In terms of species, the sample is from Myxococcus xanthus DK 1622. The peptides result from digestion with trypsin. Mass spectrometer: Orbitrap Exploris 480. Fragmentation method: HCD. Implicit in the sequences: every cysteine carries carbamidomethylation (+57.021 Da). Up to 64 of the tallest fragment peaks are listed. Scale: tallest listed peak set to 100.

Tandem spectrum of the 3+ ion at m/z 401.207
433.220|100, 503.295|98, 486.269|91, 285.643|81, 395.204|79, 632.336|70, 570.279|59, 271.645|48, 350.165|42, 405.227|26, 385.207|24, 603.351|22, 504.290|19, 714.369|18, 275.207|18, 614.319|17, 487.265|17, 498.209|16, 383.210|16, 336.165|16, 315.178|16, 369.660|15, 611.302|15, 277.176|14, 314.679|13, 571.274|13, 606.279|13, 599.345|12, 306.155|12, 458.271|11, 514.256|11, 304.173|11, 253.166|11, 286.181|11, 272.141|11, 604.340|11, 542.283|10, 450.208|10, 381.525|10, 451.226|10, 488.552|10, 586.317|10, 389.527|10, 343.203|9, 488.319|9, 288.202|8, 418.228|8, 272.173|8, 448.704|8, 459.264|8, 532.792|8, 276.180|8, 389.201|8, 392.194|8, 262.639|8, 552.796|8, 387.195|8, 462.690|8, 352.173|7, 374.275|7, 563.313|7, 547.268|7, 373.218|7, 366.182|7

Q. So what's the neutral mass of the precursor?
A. Taking the proton mass 1.00728 off the m/z and then multiplying by 3 gives 1200.599 Da.

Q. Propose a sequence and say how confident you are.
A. RFEHETNLR
ID confidence: 99%

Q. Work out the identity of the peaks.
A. 433.220 is b3 | 503.295 is y4 | 486.269 is y4-17 | 285.643 is b4^2+ | 395.204 is prec-18^3+ | 632.336 is y5 | 570.279 is b4 | 350.165 is b5^2+ | 405.227 is a3 | 514.256 is b8^2+ | 304.173 is b2 | 542.283 is a4 | 288.202 is y2 | 448.704 is b7-18^2+ | 276.180 is a2

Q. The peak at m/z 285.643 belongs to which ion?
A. m/z: 285.643 | Ion: b4^2+ | Description: the first 4 residues (RFEH), charge 2+

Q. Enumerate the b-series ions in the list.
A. b2, b3, b4, b5 and b8.